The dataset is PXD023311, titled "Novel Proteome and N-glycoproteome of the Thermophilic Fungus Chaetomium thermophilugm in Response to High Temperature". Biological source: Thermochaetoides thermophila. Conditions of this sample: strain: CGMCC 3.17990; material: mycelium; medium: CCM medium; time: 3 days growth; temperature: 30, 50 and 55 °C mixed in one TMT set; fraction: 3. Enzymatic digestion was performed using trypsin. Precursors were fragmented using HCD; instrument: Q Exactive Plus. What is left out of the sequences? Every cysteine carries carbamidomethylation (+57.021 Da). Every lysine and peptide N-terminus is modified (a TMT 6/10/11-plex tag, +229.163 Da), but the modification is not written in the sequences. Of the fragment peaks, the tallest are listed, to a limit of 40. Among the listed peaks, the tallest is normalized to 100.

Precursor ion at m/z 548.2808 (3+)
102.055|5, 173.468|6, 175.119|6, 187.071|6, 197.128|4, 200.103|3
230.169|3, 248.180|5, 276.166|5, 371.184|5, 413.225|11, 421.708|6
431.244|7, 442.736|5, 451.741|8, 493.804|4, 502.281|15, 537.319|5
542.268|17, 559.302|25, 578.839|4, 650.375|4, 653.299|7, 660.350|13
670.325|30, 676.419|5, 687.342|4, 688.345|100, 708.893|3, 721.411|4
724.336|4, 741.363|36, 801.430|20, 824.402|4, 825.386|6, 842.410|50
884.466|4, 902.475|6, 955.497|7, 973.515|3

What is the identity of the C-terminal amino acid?
Arginine, i.e. R.

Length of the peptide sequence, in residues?
13 residues long.

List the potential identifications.
1) NSAGEITAQEHTR (confidence 0.99)

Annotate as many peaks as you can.
imm(E) 102.06, y1 175.12, internal GE 187.07, internal AQ 200.10, intact tag 230.17, y2 276.17, y6^2 371.18, y3 413.23, y7^2 421.71, b2 431.24, b3 502.28, y4 542.27, b4 559.30, y5-NH3 653.30, a5 660.35, y5 670.33, b5 688.35, y6-NH3 724.34, y6 741.36, b6 801.43, y7-H2O 824.40, y7-NH3 825.39, y7 842.41, b7-H2O 884.47, b7 902.48, y8 955.50, b8 973.52